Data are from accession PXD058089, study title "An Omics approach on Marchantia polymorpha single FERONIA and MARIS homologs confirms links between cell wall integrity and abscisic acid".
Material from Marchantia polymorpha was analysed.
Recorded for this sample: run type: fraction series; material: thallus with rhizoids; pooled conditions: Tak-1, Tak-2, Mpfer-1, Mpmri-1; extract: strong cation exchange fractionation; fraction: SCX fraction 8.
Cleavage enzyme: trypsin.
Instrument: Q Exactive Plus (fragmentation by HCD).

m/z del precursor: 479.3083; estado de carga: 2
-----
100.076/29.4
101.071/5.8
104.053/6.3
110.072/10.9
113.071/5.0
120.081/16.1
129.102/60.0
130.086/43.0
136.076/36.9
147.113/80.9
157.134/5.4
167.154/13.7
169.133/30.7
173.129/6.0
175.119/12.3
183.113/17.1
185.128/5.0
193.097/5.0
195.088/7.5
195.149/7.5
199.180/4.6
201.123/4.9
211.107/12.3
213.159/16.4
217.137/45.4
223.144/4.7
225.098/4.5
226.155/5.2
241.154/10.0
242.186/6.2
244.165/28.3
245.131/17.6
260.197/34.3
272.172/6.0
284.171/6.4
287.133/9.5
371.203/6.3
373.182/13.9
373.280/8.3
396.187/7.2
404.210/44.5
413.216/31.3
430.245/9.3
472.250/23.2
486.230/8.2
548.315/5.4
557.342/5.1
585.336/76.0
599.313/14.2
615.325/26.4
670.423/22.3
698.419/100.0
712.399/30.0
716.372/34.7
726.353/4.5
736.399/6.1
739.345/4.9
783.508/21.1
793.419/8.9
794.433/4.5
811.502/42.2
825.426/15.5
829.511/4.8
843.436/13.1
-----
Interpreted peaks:
- 147.113: y(1) +K
- 260.197: y(2) +L
- 373.280: y(3) +L
- 373.182: b(3) +RTD
- 472.250: b(4) +V
- 585.336: b(5) +I
- 698.419: b(6) +L
- 811.502: b(7) +L
- 129.102: y(1)-H2O
- 130.086: y(1)-NH3
- 242.186: y(2)-H2O
- 557.342: a(5)
- 670.423: a(6)
- 783.508: a(7)
Peptide: RTDVILLK (confidence 99%)
Modified residues: none | Share of listed intensity explained: 44% | Bond coverage: 5 of 7